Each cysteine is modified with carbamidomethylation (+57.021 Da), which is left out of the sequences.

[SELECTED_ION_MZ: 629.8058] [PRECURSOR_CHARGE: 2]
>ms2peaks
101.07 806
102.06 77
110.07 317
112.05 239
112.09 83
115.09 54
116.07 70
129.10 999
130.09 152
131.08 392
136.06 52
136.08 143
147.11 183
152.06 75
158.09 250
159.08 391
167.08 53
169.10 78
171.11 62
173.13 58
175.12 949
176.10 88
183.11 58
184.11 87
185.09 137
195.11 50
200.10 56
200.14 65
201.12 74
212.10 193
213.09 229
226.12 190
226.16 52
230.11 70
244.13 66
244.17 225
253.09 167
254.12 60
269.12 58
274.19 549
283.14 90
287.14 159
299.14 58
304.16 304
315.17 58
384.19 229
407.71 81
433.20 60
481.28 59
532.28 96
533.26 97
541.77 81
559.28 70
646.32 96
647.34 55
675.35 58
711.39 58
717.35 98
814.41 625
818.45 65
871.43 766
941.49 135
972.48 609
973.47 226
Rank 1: SAQTGPANVEER
Chance of being right: 0.99
Modifications: none; Explained intensity: 57%; Species: Neurospora crassa; Order not fixed by the main ion series: S1-A2
Interpreted peaks:
101.07 Imm-Q
102.06 Imm-E
112.09 Imm-R-NH3
131.08 a2
158.09 y1-NH3
159.08 b2
169.10 internal-PA
175.12 y1
200.10 internal-AQ
212.10 internal-QT-H2O
226.12 internal-GPA
230.11 internal-QT
269.12 b3-H2O
283.14 internal-PAN
287.14 b3
304.16 y2
384.19 internal-QTGP
407.71 y7^2
433.20 y3
532.28 y4
541.77 y10-H2O^2
646.32 y5
717.35 y6
814.41 y7
871.43 y8
972.48 y9

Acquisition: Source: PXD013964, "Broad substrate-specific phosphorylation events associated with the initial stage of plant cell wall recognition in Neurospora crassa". This sample is of Neurospora crassa origin. Experimental condition: strain: FGSC 2489; genotype: wild type; medium: Vogel's salts, pre-grown on 2% sucrose; treatment: D-xylose; dose: 2 mM; time: 2 minute. The digestion used trypsin. What were the spectra measured on? Q Exactive.